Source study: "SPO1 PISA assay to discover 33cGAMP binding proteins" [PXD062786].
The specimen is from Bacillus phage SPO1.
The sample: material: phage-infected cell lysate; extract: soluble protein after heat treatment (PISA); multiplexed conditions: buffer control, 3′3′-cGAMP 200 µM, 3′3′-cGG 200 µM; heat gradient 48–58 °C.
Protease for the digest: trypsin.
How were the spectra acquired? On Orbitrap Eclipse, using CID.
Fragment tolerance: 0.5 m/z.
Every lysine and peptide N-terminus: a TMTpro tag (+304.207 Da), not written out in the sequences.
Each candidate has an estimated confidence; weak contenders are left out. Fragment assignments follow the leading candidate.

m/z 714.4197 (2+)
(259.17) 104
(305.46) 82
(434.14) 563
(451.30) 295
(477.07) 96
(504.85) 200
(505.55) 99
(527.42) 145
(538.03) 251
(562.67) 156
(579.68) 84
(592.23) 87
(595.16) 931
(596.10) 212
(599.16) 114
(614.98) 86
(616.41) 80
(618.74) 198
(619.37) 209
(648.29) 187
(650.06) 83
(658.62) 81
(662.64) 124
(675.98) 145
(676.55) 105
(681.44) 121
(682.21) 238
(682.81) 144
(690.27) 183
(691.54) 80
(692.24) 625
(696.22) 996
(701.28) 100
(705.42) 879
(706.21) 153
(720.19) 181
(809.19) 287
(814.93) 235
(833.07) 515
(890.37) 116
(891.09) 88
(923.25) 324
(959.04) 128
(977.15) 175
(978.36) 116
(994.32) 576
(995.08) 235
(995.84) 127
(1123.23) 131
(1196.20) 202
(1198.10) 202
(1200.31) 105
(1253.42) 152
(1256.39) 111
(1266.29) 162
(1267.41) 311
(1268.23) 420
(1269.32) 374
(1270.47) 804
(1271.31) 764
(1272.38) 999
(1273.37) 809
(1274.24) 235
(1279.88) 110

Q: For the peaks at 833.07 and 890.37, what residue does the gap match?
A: The separation is 57.30, consistent with glycine (G) at residue mass 57.02.

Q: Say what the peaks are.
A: y1 +K 451.30, y2 +S 538.03, y3 +G 595.16, y5 +TI 809.19, y6 +N 923.25, y7 +A 994.32, b1 +E 434.14, b2 +A 504.85, b3 +N 619.37, b4 +T 720.19, b5 +I 833.07, b6 +G 890.37, y4-18 690.27, a2 477.07, p-18^2+ 705.42, y3 iso1 596.10

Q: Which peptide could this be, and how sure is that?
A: EANTIGSK
Certainty: confident

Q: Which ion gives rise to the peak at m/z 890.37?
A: The peak at m/z 890.37 is b6: the first 6 residues (EANTIG), charge 1+.

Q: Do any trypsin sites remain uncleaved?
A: No missed sites.